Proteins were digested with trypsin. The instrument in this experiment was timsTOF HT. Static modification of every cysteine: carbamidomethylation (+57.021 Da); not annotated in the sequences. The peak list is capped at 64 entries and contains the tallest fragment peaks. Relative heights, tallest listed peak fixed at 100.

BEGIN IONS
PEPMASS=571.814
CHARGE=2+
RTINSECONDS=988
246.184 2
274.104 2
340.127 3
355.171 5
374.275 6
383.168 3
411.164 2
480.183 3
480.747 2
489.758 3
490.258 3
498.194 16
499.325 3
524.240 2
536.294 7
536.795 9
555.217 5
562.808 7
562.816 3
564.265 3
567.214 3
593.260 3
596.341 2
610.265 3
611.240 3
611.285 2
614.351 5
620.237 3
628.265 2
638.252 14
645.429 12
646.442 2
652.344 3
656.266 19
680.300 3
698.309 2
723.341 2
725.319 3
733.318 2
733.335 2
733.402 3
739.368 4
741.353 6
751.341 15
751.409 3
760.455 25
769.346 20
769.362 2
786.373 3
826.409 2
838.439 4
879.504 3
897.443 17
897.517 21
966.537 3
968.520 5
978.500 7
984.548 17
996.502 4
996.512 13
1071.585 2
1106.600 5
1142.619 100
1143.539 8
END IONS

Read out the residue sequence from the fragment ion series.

Since the precursor at m/z 571.814 has charge 2+, its neutral mass is 1141.613 Da.

With water plus a proton (19.018) as the starting point, the y ladder from the C-terminus reads:
y2 246.184: +227.166 = a gap, perhaps K + V
y3 374.275: +128.091 = K
y(n) 645.429: +271.154 = unidentified residues
y(n) 760.455: +115.026 = D
y(n) 897.517: +137.062 = H
y(n) 984.548: +87.031 = S
y(n) 1071.585: +87.037 = S
Subtract the last y ion from the whole peptide (MH+): 71.04 = A

From a start of one proton (1.007), the b ions read from the N-terminal end:
b(n) 383.168: +382.161 = unidentified residues
b(n) 498.194: +115.026 = D
b(n) 555.217: +57.023 = G
b(n) 656.266: +101.049 = T
b(n) 769.346: +113.080 = L/I
b(n) 897.443: +128.097 = K
b(n) 996.512: +99.069 = V
Subtracting water and the last b ion from MH+: 128.10 = K

The sequence assigned to this spectrum is ASSHDGTIKVK, and its computed mass is 1141.609 Da. The ladders do not distinguish L from I.

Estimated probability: 99%
Matched peaks: 1142.619 precursor+; 760.455 y7+; 897.517 y8+; 769.346 b8+; 656.266 b7+; 984.548 y9+; 897.443 b9+; 498.194 b5+; 751.341 b8-H2O+; 638.252 b7-H2O+; 996.512 b10+; 645.429 y6+; 536.795 y10++ M+1; 536.294 y10++; 978.500 b10-H2O+; 562.808 precursor-H2O++; 374.275 y3+; 741.353 a8+; 355.171 a4+; 968.520 a10+; 555.217 b6+; 966.537 y9-H2O+; 383.168 b4+; 489.758 b10-H2O++; 490.258 b10-H2O++ M+1; 340.127 int(SHD); 879.504 y8-H2O+; 480.183 b5-H2O+; 628.265 a7+; 274.104 int(DGT); 411.164 int(HDGT); 246.184 y2+; 1071.585 y10+